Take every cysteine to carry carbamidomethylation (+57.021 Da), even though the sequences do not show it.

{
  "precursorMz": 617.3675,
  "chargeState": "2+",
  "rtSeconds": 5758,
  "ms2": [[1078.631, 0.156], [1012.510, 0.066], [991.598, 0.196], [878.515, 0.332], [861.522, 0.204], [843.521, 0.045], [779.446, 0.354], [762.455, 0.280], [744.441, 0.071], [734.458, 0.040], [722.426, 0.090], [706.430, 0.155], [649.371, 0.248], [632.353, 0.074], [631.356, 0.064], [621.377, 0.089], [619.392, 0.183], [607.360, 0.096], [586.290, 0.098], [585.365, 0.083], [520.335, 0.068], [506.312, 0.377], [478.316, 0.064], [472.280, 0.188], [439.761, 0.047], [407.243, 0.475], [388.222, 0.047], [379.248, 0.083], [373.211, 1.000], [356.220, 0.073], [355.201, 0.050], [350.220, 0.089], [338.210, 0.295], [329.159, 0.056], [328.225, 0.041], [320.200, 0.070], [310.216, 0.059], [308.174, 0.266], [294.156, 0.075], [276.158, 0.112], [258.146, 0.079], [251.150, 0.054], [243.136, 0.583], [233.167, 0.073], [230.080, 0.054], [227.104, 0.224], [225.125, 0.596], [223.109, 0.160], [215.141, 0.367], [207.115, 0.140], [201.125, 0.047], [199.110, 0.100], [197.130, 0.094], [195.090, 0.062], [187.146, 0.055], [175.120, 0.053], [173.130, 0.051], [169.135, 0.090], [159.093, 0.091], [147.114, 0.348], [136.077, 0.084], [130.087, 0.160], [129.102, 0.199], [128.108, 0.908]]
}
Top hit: [+42.0106]-LSIVGHLVPEK (80%)
Fragment matches: 373.211 = y3+, 128.108 = a1+, 225.125 = b2-H2O+, 243.136 = b2+, 407.243 = IVGH internal, 215.141 = a2+, 779.446 = y7+, 147.114 = y1+, 878.515 = y8+, 338.210 = b3-H2O+, 762.455 = b7+, 308.174 = GHL internal, 649.371 = b6+, 227.104 = PE internal, 861.522 = b8+, 129.102 = y1-H2O+, 991.598 = y9+, 472.280 = y4+, 130.087 = y1-NH3+, 1078.631 = y10+, 276.158 = y2+, 199.110 = PE-CO internal, 197.130 = VP internal, 722.426 = y6+, 169.135 = VP-CO internal, 621.377 = a6+, 350.220 = HLV internal, 585.365 = y5+, 258.146 = y2-H2O+, 294.156 = VGH internal, 356.220 = b3+, 744.441 = b7-H2O+, 631.356 = b6-H2O+, 195.090 = GH internal, 310.216 = LVP internal, 251.150 = HL internal, 173.130 = SI-CO internal, 355.201 = y3-H2O+, 439.761 = y8++, 201.125 = SI internal, 843.521 = b8-H2O+, 328.225 = a3+, 734.458 = a7+

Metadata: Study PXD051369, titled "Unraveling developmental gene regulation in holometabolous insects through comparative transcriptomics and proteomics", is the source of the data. Sample source (organism): Bombyx mori. Sample conditions: material: whole animal; time: egg, freshly laid (white); stage: egg. The digestion used trypsin. Spectra were acquired by HCD fragmentation; the instrument was Orbitrap Exploris 480.